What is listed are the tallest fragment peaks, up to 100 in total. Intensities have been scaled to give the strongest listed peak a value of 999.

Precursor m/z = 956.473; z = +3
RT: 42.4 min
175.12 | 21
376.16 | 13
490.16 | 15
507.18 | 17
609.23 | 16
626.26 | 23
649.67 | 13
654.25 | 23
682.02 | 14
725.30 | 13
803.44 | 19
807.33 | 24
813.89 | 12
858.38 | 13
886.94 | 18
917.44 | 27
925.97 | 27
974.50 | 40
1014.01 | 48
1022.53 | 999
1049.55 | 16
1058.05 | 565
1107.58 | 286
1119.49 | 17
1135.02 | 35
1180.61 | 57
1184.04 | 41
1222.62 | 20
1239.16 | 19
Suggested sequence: YDNNFVAPPPVSRPPLEGGWNWQAR - 90%
Modified residues: none
Bonds covered: 6 of 24
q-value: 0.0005
Measured neutral mass: 2866.397 Da
Assigned peaks: {"175.12": "y(1)", "376.16": "int. NNF", "490.16": "b(4)-NH3", "507.18": "b(4)", "626.26": "a(5)", "654.25": "b(5)", "807.33": "b(7)-NH3", "917.44": "y(7)", "1014.01": "y(18)-NH3 2+", "1022.53": "y(18) 2+", "1058.05": "y(19) 2+", "1107.58": "y(20) 2+"}

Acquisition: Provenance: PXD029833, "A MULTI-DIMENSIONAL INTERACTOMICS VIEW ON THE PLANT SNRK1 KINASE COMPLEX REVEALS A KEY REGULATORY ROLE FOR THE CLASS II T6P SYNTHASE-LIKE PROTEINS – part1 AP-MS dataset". The sample derives from Arabidopsis thaliana. Enzyme: trypsin.